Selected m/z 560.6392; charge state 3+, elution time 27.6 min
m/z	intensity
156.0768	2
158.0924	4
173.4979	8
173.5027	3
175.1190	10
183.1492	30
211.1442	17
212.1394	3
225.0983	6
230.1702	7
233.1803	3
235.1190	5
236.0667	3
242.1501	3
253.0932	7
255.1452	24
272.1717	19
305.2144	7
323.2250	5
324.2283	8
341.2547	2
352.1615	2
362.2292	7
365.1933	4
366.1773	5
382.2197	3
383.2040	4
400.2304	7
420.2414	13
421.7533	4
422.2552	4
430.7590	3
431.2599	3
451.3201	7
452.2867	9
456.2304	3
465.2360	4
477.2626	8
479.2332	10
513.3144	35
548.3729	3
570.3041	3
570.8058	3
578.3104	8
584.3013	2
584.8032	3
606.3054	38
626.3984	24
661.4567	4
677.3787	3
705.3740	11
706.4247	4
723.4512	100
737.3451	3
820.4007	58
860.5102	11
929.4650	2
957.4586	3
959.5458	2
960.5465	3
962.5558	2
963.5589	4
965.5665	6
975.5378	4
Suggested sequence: (tmtpro)-DGEVDHPIIQPR [confident]
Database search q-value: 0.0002; Source protein: Voltage-dependent L-type calcium channel subunit alpha (Cacna1c, A0A8I5YBT4); Location: 1103-1114; Order not shown by the fragments: none
Peak annotations: 723.4512 y6; 820.4007 b5; 606.3054 b3; 513.3144 y4; 183.1492 int. PI-CO; 255.1452 y2-NH3; 626.3984 y5; 272.1717 y2; 211.1442 int. PI; 420.2414 b1; 860.5102 y7; 705.3740 b4; 175.1190 y1; 479.2332 b6^2; 452.2867 int. PIIQ; 477.2626 b2; 578.3104 a3; 324.2283 int. PII; 400.2304 y3; 253.0932 int. DH; 305.2144 cleaved tag; 362.2292 y6^2; 225.0983 int. DH-CO; 235.1190 int. HP; 158.0924 y1-NH3; 975.5378 y8; 706.4247 y6-NH3; 383.2040 y3-NH3; 677.3787 a4; 957.4586 b6; 584.8032 b8^2 13C; 242.1501 int. IQ; 382.2197 y3-H2O; 430.7590 y7^2; 431.2599 y7^2 13C; 929.4650 a6; 352.1615 int. VDH; 584.3013 b8^2

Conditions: The sample is from Rattus norvegicus. Sample conditions: material: whole brain. The digest was prepared with trypsin. Spectra were recorded on Orbitrap Fusion using HCD fragmentation.